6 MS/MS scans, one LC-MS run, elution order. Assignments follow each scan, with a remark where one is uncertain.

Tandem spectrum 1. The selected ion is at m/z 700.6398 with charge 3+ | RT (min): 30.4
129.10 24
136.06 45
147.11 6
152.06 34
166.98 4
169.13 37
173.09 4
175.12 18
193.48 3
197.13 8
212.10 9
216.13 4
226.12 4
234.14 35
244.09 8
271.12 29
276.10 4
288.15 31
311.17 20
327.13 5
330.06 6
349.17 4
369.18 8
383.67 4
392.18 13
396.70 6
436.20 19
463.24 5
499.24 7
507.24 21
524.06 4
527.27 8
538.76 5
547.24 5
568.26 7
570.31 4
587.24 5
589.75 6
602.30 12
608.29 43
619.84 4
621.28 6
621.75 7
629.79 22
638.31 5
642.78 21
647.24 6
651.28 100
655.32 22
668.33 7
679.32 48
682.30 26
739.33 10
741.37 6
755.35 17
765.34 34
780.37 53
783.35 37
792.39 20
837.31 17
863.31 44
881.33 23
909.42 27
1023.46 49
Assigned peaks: 780.37 (y8), 1023.46 (y10), 679.32 (y7), 863.31 (b7-H2O), 608.29 (y6), 169.13 (PV-CO internal), 783.35 (b7-H3PO4), 234.14 (y2), 288.15 (b2), 271.12 (b2-NH3), 909.42 (y9), 682.30 (b6-H3PO4), 129.10 (y1-H2O), 881.33 (b7), 507.24 (y5), 311.17 (PVN internal), 436.20 (y4), 392.18 (b7-H3PO4(2+)), 212.10 (PN internal), 197.13 (PV internal), 244.09 (NE internal), 568.26 (b5-H3PO4), 499.24 (b4), 147.11 (y1), 587.24 (b10-H2O(2+)), 349.17 (y3), 216.13 (y2-H2O), 173.09 (TA internal)
Sequence: MRPNS[Phospho]NTPVNETATASDSK
Confidence: probable
Other possibilities: none in contention
Chemical formula: C80H135N26O36PS
Protein's organism: Homo sapiens
Residues whose order the peaks leave open: M1-R2, P3-N4, S5-T7, P8-V9

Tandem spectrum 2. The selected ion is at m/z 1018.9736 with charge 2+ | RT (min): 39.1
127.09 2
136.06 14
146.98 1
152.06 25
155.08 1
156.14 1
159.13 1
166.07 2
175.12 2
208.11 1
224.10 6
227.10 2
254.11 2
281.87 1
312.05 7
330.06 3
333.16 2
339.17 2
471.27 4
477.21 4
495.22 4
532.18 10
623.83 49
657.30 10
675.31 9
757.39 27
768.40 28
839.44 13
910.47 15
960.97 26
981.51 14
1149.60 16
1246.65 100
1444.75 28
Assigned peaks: 1246.65 (y13), 623.83 (y13(2+)), 768.40 (y7), 1444.75 (y15), 757.39 (y16-H3PO4(2+)), 1149.60 (y12), 910.47 (y9), 981.51 (y10), 839.44 (y8), 224.10 (b3-H2O), 495.22 (b6-H3PO4), 471.27 (y4), 127.09 (a2), 175.12 (y1), 339.17 (b4), 155.08 (b2)
Sequence: GPSPSS[Phospho]PTPPAAAAPAEQAPR
Confidence: probable
Other possibilities: none in contention
Chemical formula: C84H134N25O32P
Protein's organism: Homo sapiens
Residues whose order the peaks leave open: G1-P2, S3-P4, S5-S6, P7-T8, P10-A11, P15-E17, Q18-P20

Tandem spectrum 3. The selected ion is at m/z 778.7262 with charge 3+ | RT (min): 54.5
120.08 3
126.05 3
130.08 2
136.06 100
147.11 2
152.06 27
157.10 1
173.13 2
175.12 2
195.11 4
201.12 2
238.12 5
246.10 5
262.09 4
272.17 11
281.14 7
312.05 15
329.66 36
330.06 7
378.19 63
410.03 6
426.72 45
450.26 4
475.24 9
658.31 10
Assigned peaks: 272.17 (y2), 658.31 (b7), 450.26 (y9-H3PO4(2+)), 175.12 (y1)
Sequence: DPGPPPPPPPPPPPPPPPGLS[Phospho]PR
Confidence: uncertain
Other possibilities: none in contention

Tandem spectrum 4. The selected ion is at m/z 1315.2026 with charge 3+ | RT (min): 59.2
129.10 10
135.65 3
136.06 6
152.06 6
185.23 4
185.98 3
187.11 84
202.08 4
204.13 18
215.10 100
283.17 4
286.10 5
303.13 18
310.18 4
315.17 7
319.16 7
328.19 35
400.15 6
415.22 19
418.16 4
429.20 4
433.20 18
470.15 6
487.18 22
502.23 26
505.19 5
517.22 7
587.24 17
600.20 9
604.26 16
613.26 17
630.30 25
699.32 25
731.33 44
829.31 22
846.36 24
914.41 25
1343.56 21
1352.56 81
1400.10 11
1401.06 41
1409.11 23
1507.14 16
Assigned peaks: 215.10 (b2), 187.11 (a2), 731.33 (y7-H3PO4), 328.19 (b3), 502.23 (y5-H3PO4), 630.30 (b6), 699.32 (b7-H2O), 914.41 (b9-NH3), 846.36 (y8-H3PO4), 829.31 (y7), 415.22 (b4), 204.13 (y2), 433.20 (y4), 303.13 (SNT internal), 129.10 (y1-H2O), 600.20 (y5), 319.16 (y3), 315.17 (ISN internal), 418.16 (NTSD internal), 202.08 (SN internal), 310.18 (b3-H2O)
Sequence: DVISNTSDVIGTC[Carbamidomethyl]EAADVAQKVDEDS[Phospho]AEDTQS[Phospho]NDGK
Confidence: uncertain
Other possibilities: DVISNTSDVIGT[Phospho]C[Carbamidomethyl]EAADVAQKVDEDSAEDTQS[Phospho]NDGK [outside chance]; DVISNTS[Phospho]DVIGTC[Carbamidomethyl]EAADVAQKVDEDSAEDTQS[Phospho]NDGK [outside chance]; DVISNT[Phospho]SDVIGTC[Carbamidomethyl]EAADVAQKVDEDSAEDTQS[Phospho]NDGK [outside chance]
These differ only in where the modification sits.
Protein's organism: Homo sapiens

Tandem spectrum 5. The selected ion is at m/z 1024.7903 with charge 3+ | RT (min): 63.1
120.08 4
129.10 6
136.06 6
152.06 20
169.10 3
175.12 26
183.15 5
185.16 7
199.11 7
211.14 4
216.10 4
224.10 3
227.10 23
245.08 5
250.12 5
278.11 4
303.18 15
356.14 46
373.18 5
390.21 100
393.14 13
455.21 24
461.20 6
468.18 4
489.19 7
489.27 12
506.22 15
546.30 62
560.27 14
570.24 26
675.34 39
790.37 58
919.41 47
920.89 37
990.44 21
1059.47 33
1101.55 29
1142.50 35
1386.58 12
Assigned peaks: 390.21 (y3), 546.30 (y5), 790.37 (y7), 919.41 (y8), 356.14 (PEE internal), 675.34 (y6), 1059.47 (y10-H3PO4), 175.12 (y1), 570.24 (PEEVD internal), 455.21 (PEEV internal), 227.10 (PE internal), 990.44 (y9), 506.22 (LDNY internal), 303.18 (y2), 393.14 (DNY internal), 489.27 (y4), 185.16 (a2), 199.11 (PE-CO internal), 183.15 (PL-CO internal), 373.18 (y3-NH3), 245.08 (DE internal), 250.12 (NY-CO internal), 216.10 (SQ internal), 278.11 (NY internal), 211.14 (PL internal)
Sequence: VLDNYLTSPLPEEVDETS[Phospho]AEDEGVSQR
Confidence: favoured
Other possibilities: VLDNYLTS[Phospho]PLPEEVDETSAEDEGVSQR [outside chance]; VLDNYLTSPLPEEVDET[Phospho]SAEDEGVSQR [outside chance]
These differ only in where the modification sits.
Protein's organism: Homo sapiens

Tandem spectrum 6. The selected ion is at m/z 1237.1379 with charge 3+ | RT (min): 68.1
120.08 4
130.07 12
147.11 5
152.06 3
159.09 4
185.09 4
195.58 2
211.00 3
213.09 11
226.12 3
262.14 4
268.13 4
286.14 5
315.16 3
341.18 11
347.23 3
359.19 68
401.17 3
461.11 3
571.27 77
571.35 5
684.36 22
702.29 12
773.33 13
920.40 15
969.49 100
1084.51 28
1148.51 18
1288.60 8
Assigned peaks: 969.49 (y9), 571.27 (y5), 359.19 (y3), 1084.51 (y10), 684.36 (y6), 1148.51 (b10), 920.40 (b8), 773.33 (b7), 702.29 (b6), 213.09 (DP internal), 341.18 (y3-H2O), 1288.60 (y12), 147.11 (y1), 286.14 (y5(2+)), 120.08 (immonium F), 262.14 (y2), 185.09 (PS internal), 159.09 (immonium W), 461.11 (DDDD internal), 401.17 (DPST internal), 315.16 (b3)
Sequence: AKDEEEAFLDWS[Phospho]DDDDDDDDGFDPSTLPDPDK
Confidence: probable
Other possibilities: none in contention
Chemical formula: C153H214N35O71P
Protein's organism: Homo sapiens
Residues whose order the peaks leave open: A1-D3, L9-D10, W11-D20, G21-F22, P24-T26, P28-D29

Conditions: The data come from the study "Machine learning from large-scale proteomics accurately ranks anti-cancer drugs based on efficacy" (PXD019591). Sample organism: Homo sapiens. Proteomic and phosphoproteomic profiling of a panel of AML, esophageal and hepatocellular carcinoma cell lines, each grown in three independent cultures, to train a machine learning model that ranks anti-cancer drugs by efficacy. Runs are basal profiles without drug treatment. Protease used: trypsin. The mass spectrometer used for acquisition was Q Exactive Plus.